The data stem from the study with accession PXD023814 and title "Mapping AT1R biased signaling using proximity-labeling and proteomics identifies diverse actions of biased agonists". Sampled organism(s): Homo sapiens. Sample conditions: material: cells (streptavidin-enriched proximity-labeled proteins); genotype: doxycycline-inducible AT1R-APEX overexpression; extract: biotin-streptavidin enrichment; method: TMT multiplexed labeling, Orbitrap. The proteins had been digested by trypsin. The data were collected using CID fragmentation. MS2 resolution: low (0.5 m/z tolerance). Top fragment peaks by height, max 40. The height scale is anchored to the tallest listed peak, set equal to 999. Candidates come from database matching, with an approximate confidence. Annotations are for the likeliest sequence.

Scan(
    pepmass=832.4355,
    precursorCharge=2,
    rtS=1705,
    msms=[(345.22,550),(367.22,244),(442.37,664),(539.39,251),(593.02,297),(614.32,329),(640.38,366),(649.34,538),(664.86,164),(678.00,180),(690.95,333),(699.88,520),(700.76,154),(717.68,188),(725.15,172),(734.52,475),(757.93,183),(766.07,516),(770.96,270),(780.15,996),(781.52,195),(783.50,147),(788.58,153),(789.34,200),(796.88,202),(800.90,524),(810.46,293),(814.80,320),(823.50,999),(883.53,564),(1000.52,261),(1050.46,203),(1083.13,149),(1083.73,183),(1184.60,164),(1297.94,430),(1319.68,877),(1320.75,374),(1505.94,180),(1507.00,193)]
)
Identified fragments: y3 +TC[+57.0215]S (367.22), y7 (781.52), y10 +PGD (1050.46), y12 +LR (1319.68), b1 +[+229.1629]-D (345.22), b3 +LR (614.32), b6 +PGD (883.53), b6²⁺ (442.37), b8 +TV (1083.73), b9 +T (1184.60), b9²⁺ (593.02), b10²⁺ +I (649.34), b11²⁺ +T (699.88), b12²⁺ +C[+57.0215] (780.15), prec-H2O²⁺ (823.50), y12 M+1 (1320.75)
Interpretation: [+229.1629]-DLRPGDTVTITC[+57.0215]S [confident]
Theoretical neutral mass: 1662.8450 Da
Matched intensity: 55%
Observed mass: 1662.856 Da